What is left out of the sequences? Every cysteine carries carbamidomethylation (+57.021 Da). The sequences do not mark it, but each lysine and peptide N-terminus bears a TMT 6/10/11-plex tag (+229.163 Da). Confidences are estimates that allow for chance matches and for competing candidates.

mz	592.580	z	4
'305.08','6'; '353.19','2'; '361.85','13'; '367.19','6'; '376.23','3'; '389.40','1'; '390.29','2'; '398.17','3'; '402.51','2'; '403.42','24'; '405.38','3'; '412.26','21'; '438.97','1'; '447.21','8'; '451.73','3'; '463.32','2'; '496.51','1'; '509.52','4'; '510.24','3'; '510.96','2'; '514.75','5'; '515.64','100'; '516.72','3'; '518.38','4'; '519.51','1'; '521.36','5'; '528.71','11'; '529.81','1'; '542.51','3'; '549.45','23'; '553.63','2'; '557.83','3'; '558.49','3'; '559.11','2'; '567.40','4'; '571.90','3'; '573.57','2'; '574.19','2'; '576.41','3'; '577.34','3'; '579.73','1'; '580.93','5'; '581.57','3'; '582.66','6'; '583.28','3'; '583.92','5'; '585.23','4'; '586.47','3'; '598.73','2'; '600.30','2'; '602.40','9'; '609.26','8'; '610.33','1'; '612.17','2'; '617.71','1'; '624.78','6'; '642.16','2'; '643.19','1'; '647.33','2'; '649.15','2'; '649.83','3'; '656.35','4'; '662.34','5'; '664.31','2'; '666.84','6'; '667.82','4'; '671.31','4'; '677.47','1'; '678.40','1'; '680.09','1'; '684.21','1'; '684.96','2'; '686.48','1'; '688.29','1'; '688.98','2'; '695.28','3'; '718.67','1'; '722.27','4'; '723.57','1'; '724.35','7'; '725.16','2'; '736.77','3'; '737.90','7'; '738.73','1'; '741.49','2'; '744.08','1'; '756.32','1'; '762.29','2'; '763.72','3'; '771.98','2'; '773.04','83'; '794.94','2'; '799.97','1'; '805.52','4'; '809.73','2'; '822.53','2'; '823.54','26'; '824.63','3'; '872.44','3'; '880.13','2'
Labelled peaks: b4^2 361.85 | y1 376.23 | b5-H2O^2 403.42 | b5^2 412.26 | y8^3 515.64 | y4^2 528.71 | y9^3 549.45 | y5^2 602.40 | b3 609.26 | b3 13C 610.33 | y8^2 773.04 | y9^2 or b5 823.54
Best candidate: HLELTPDEFYCKK, 99%
Calculated monoisotopic mass: 2366.2913 Da
Intensity explained: 57%
Protein: Alanine aminotransferase, mitochondrial (ALT1, P52893)
Stretches of unproven order: H1-E3, P6-E8, Y10-K12

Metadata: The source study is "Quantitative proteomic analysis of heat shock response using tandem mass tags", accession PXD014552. The origin of the sample is Saccharomyces cerevisiae. Conditions of this sample: run type: fraction series; method: TMT 2-plex, multinotch SPS-MS3, Orbitrap Fusion; fraction: super-fraction 7. Fragment m/z values are accurate only to about 0.5.